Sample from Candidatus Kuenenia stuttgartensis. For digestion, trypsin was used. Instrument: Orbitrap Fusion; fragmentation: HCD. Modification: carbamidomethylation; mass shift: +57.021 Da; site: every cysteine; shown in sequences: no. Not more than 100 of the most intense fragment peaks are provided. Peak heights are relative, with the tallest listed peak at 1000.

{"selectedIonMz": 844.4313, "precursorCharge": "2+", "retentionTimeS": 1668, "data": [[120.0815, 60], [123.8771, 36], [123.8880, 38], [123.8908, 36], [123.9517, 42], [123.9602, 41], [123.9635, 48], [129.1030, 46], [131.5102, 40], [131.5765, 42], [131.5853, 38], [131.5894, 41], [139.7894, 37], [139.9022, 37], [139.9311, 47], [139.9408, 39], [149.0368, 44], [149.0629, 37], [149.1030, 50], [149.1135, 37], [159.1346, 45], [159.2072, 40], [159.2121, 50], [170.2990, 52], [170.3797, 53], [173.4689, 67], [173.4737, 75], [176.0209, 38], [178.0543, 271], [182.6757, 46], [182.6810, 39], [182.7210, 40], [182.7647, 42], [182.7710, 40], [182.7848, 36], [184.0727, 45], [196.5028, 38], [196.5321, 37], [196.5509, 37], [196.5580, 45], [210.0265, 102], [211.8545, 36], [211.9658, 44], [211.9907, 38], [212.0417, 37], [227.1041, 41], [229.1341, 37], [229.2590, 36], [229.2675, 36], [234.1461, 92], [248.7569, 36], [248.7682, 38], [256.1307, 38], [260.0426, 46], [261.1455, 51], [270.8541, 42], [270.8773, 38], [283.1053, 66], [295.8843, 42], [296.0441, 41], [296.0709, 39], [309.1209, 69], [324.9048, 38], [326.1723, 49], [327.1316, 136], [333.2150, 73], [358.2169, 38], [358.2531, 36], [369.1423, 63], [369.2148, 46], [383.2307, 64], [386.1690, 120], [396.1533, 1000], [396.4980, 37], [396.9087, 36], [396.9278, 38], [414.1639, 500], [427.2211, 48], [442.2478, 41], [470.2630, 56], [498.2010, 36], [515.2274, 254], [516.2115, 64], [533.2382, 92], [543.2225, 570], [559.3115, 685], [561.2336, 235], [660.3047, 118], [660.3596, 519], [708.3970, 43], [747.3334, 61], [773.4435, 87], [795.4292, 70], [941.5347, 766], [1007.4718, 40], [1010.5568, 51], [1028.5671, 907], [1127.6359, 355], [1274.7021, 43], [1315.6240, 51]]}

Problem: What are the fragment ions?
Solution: y2 +SK (234.1461) | y3 +V (333.2150) | y5 +PE (559.3115) | y6 +T (660.3596) | y7 +I (773.4435) | y9 +PA (941.5347) | y10 +S (1028.5671) | y11 +V (1127.6359) | y12 +F (1274.7021) | b3 +[-17.0265]-QTN (327.1316) | b4 +S (414.1639) | b5 +F (561.2336) | b6 +V (660.3047) | b7 +S (747.3334) | y1-18 (129.1030) | y10-18 (1010.5568) | b3-18 (309.1209) | b4-18 (396.1533) | b5-18 (543.2225) | a4 (386.1690) | a5 (533.2382) | internal-PE (227.1041) | internal-SPA (256.1307) | internal-PEV (326.1723) | internal-SPAI (369.2148) | internal-PAIT (383.2307) | internal-TPEV (427.2211) | imm. F (120.0815)

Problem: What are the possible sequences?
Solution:
- [-17.0265]-QTNSFVSPAITPEVSK, near certain, 99%

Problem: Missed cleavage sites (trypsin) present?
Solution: None present.

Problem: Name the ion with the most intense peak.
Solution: mz=396.1533; ion=b4-18; description=the first 4 residues (QTNS), charge 1+ after loss of water

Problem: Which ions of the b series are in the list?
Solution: b3, b4, b5, b6 and b7.

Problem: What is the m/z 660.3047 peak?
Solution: m/z 660.3047 is assigned as b6, that is, the first 6 residues (QTNSFV), charge 1+.